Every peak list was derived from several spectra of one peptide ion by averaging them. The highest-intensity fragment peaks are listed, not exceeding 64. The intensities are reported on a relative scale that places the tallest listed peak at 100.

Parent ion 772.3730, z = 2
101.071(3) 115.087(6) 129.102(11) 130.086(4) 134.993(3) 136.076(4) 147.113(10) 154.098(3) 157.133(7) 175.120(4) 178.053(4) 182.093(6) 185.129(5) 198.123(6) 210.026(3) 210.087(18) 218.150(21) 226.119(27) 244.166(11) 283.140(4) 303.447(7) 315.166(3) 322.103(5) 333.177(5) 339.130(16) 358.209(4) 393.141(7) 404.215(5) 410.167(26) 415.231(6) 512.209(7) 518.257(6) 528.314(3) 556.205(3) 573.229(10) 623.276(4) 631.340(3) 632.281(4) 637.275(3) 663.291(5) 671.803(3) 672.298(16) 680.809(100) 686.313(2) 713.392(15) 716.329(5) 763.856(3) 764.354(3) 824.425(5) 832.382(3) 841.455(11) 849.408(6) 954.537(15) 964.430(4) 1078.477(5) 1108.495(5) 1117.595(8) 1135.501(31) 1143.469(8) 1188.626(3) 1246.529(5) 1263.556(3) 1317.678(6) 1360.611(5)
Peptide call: E(-18.01)N(+0.98)EAYLQGQLGNPK, almost certain, 99%
Molecular formula: C67H102N18O24
Labelled peaks:
ion	m/z
y(1)	147.113
y(2)	244.166
y(3)	358.209
y(4)	415.231
y(5)	528.314
y(7)	713.392
y(8)	841.455
y(9)	954.537
y(10)	1117.595
y(11)	1188.626
y(12)	1317.678
y(1)-H2O	129.102
y(1)-NH3	130.086
y(8)-NH3	824.425
precursor-NH3++	763.856
immonium Q	101.071
immonium Y	136.076
precursor-NH3++ M+1	764.354

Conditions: Sample species: Escherichia coli. Fragmented by HCD.